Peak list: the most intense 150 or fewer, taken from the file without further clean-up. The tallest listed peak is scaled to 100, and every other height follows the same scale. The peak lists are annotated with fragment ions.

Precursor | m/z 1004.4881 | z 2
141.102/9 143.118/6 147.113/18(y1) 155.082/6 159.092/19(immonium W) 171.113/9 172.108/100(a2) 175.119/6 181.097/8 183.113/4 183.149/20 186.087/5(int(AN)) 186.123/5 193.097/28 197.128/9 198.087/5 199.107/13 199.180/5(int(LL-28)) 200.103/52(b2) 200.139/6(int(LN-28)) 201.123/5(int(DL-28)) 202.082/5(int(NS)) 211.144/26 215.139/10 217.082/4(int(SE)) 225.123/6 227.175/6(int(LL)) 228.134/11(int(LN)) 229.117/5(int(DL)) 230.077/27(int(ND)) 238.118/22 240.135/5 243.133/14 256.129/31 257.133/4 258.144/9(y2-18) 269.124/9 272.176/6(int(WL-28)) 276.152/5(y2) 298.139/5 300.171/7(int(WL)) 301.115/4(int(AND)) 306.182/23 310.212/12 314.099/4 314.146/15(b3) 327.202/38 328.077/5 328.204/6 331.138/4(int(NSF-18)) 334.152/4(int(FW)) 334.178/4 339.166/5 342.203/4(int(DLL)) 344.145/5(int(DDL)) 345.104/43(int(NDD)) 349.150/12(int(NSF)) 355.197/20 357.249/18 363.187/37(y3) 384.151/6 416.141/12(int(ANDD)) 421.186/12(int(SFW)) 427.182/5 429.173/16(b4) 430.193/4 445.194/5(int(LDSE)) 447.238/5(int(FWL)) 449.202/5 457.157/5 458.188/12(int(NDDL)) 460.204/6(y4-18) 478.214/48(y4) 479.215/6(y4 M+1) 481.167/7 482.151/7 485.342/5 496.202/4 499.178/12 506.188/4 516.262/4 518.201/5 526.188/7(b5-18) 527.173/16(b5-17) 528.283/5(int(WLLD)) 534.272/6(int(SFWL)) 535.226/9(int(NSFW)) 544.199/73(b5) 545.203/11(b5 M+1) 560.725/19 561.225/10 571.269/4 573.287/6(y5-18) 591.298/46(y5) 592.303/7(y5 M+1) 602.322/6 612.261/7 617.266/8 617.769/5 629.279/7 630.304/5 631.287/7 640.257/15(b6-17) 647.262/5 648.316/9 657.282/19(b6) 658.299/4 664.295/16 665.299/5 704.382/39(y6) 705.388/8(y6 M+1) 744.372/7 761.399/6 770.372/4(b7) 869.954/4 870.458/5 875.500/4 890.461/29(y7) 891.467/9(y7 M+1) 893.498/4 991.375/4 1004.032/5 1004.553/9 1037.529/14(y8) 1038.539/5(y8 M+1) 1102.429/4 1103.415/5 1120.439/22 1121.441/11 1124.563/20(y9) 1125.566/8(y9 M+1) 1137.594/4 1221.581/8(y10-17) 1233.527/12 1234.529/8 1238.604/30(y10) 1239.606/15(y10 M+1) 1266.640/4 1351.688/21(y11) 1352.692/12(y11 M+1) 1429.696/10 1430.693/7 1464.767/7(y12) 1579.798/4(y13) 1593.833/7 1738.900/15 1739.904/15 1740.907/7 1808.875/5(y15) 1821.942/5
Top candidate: (+57.02)-AANDDLLNSFWLLDSEK [0.65]

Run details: This sample is of Escherichia coli origin. Proteins were digested with trypsin. Fragmentation was carried out by HCD, with Q Exactive as the instrument.